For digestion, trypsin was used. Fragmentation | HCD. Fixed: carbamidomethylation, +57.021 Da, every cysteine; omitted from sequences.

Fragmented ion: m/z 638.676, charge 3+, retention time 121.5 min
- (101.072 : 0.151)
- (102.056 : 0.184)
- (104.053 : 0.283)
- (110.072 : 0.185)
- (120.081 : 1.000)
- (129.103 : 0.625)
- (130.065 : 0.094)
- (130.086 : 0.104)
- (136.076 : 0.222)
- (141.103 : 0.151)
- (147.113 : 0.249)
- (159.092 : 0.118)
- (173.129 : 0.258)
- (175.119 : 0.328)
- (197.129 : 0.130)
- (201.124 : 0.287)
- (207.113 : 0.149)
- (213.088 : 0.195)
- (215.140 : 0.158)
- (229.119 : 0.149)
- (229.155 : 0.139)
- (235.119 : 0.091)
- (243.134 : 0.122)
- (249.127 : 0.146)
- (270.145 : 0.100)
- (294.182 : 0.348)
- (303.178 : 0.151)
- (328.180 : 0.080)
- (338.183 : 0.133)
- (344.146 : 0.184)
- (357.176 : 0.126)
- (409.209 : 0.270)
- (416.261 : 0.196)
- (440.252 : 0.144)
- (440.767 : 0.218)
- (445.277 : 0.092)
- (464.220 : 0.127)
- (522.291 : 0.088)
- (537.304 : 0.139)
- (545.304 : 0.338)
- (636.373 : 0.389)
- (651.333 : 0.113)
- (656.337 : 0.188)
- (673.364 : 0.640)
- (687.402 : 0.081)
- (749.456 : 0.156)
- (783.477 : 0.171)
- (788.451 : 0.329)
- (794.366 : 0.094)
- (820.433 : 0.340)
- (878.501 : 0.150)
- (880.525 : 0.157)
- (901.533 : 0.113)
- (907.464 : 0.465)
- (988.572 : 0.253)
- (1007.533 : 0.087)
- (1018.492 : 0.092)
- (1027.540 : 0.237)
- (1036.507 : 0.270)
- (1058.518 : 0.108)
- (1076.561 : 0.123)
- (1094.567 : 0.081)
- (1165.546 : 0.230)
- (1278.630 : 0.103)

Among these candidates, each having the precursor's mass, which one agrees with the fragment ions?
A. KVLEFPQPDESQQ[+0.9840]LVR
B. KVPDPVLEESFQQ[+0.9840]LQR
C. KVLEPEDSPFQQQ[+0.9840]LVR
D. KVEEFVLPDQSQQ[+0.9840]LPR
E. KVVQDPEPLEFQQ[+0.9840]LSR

Answer: B
The matched b and y ions number 1 for A, 17 for B, 1 for C, 1 for D and 1 for E.

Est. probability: 90%
Peak labels: y1 = 175.119, y2 = 303.178, y3 = 416.261, y4 = 545.304, y5 = 673.364, y6 = 820.433, y7 = 907.464, y8 = 1036.507, y9 = 1165.546, y10 = 1278.630, b4 = 440.252, b5 = 537.304, b6 = 636.373, b7 = 749.456, b8 = 878.501, b9 = 1007.533, b10 = 1094.567, y5-NH3 = 656.337, y8-H2O = 1018.492, b10-H2O = 1076.561, int. VP = 197.129, int. PD = 213.088, int. LE-CO = 215.140, int. LE = 243.134, int. VPDP = 409.209, int. PDPVL = 522.291, int. PDPVLE = 651.333, Imm-Q = 101.072, Imm-E = 102.056, Imm-F = 120.081